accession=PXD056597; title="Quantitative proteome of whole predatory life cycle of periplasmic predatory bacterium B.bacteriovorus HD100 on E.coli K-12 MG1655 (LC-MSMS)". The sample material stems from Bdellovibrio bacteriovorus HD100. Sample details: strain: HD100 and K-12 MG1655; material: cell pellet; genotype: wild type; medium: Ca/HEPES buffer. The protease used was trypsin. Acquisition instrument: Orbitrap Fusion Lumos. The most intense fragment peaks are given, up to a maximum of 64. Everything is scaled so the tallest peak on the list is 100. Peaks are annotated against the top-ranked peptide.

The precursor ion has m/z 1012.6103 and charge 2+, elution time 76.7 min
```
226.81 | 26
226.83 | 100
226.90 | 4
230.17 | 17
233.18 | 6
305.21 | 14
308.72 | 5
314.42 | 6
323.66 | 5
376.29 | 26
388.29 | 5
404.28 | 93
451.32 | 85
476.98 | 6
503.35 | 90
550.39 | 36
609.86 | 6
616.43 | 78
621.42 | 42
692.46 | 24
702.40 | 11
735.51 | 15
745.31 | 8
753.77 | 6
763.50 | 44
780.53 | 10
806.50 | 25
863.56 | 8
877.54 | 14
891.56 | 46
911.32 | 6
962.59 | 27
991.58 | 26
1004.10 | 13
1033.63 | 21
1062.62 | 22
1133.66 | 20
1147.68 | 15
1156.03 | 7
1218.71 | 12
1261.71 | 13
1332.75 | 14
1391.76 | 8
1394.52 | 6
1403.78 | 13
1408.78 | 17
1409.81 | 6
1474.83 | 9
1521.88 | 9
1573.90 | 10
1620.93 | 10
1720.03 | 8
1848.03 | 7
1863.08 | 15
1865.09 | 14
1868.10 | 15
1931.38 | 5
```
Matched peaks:
  451.32 y1
  550.39 y2
  621.42 y3
  692.46 y4
  806.50 y5
  877.54 y6
  991.58 y7
  1062.62 y8
  1133.66 y9
  1261.71 y10
  1408.78 y11
  1521.88 y12
  1620.93 y13
  404.28 b1
  503.35 b2
  616.43 b3
  763.50 b4
  891.56 b5
  962.59 b6
  1033.63 b7
  1147.68 b8
  1218.71 b9
  1332.75 b10
  1403.78 b11
  1474.83 b12
  1573.90 b13
  1391.76 y11-NH3
  376.29 a1
  735.51 a4
  863.56 a5
  1004.10 prec-NH3++
  305.21 whole tag
ID: (tmtpro)-VVLFQAANANAAVK(tmtpro) - 99%
Elemental formula: C80[13C]14H156N20[15N]4O24; Bonds covered: 13 of 13; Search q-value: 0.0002; Source protein: DUF4288 domain-containing protein (Bd1363, Q6MN97); Position in protein: 37-50; Species: Bdellovibrio bacteriovorus; Measured neutral mass: 2023.206 Da